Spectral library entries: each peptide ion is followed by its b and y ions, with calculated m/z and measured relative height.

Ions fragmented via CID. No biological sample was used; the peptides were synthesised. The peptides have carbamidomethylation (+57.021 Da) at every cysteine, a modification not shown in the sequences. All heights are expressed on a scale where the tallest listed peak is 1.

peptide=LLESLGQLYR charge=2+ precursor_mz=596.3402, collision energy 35
(175.119 0.03) = y(1); (227.175 0.14) = b(2); (338.182 0.29) = y(2); (356.218 0.07) = b(3)
(375.219 0.01) = y(6)^2+; (443.250 0.08) = b(4); (451.266 0.16) = y(3); (483.256 0.11) = y(8)^2+
(539.798 0.13) = y(9)^2+; (556.334 0.33) = b(5); (579.325 0.13) = y(4); (613.356 0.04) = b(6)
(636.346 1.00) = y(5); (741.414 0.06) = b(7); (749.430 0.14) = y(6); (836.462 0.36) = y(7)
(854.498 0.18) = b(8); (965.505 0.52) = y(8); (1017.562 0.14) = b(9); (1078.589 0.03) = y(9)

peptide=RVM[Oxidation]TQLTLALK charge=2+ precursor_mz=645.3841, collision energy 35
(256.177 0.01) = b(2); (260.197 0.29) = y(2); (316.663 0.02) = b(5)^2+; (331.234 0.23) = y(3)
(373.205 0.06) = b(6)^2+; (403.212 0.05) = b(3); (423.729 0.25) = b(7)^2+; (444.282 0.14) = y(8)^2+
(444.318 0.14) = y(4); (480.271 0.16) = b(8)^2+; (504.260 0.03) = b(4); (515.789 0.39) = b(9)^2+
(545.366 0.10) = y(5); (572.331 0.04) = b(10)^2+; (632.318 0.13) = b(5); (658.450 0.04) = y(6)
(745.403 0.17) = b(6); (786.508 0.03) = y(7); (846.450 0.33) = b(7); (887.556 0.04) = y(8)
(959.534 0.38) = b(8); (1030.571 1.00) = b(9); (1034.591 0.01) = y(9); (1133.660 0.03) = y(10)
(1143.655 0.65) = b(10)

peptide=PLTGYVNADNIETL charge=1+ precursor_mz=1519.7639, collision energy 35
(475.276 0.01) = y(4); (532.277 0.07) = b(5); (589.319 0.02) = y(5); (631.345 0.17) = b(6)
(704.346 0.02) = y(6); (745.388 0.15) = b(7); (775.383 0.01) = y(7); (816.425 0.22) = b(8)
(889.426 0.10) = y(8); (931.452 0.63) = b(9); (988.495 0.05) = y(9); (1045.495 0.25) = b(10)
(1151.558 0.02) = y(10); (1158.579 1.00) = b(11); (1208.579 0.05) = y(11); (1287.622 0.51) = b(12)
(1309.627 0.09) = y(12); (1388.669 0.38) = b(13); (1422.711 0.01) = y(13)

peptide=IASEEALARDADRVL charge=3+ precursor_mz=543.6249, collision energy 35
(185.128 0.07) = b(2); (231.170 0.01) = y(2); (272.160 0.01) = b(3); (287.171 0.01) = y(5)^2+
(387.271 0.01) = y(3); (401.203 0.01) = b(4); (422.735 0.02) = y(7)^2+; (458.254 0.05) = y(8)^2+
(471.256 0.05) = b(9)^2+; (502.298 0.01) = y(4); (514.796 0.05) = y(9)^2+; (528.770 0.01) = b(10)^2+
(530.246 0.01) = b(5); (550.315 0.05) = y(10)^2+; (564.288 0.01) = b(11)^2+; (573.336 0.01) = y(5)
(601.283 0.01) = b(6); (614.836 0.09) = y(11)^2+; (621.802 0.01) = b(12)^2+; (679.357 0.10) = y(12)^2+
(688.362 0.04) = y(6); (714.367 0.07) = b(7); (722.873 1.00) = y(13)^2+; (749.386 0.13) = b(14)^2+
(758.392 0.37) = y(14)^2+; (785.404 0.01) = b(8); (844.464 0.01) = y(7); (941.505 0.01) = b(9)